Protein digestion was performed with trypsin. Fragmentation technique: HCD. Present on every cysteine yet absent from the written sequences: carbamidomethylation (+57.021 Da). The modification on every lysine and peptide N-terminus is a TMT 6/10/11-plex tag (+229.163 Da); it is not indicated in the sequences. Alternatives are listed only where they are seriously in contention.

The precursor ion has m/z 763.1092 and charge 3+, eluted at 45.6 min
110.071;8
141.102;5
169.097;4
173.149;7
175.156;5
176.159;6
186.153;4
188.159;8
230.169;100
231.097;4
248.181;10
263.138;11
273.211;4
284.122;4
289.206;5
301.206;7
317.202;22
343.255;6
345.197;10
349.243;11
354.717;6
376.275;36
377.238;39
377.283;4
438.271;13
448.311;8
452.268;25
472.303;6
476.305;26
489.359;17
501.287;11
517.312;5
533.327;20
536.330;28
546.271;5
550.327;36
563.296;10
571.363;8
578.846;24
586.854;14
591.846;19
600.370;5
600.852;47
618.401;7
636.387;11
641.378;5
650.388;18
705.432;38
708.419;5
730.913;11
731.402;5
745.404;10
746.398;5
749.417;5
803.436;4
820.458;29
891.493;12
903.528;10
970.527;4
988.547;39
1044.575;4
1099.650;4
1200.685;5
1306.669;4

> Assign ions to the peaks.
int. PA-CO at 141.10, int. PA at 169.10, tag ion at 230.17, int. PAN[Deamidated] at 284.12, a1 at 317.20, b1 at 345.20, y1 at 376.28, b4 2+ at 452.27, int. NK at 472.30, y2 at 489.36, b3 at 546.27, b6 2+ at 550.33, b7-H2O 2+ at 591.85, b7 2+ at 600.85, y3 at 618.40, b8-H2O 2+ at 641.38, b8 2+ at 650.39, y4 at 705.43, y5-NH3 at 803.44, y5 at 820.46, y6 at 891.49, b4 at 903.53, y7 at 988.55, b6 at 1099.65

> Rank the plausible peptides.
DSNKPVTVPAN[Deamidated]SEIK
Posterior probability: 99%

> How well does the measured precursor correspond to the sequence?
Referenced to the computed m/z of 763.1086, the error is +0.8 ppm.

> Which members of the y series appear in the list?
y1, y2, y3, y4, y5, y6 and y7.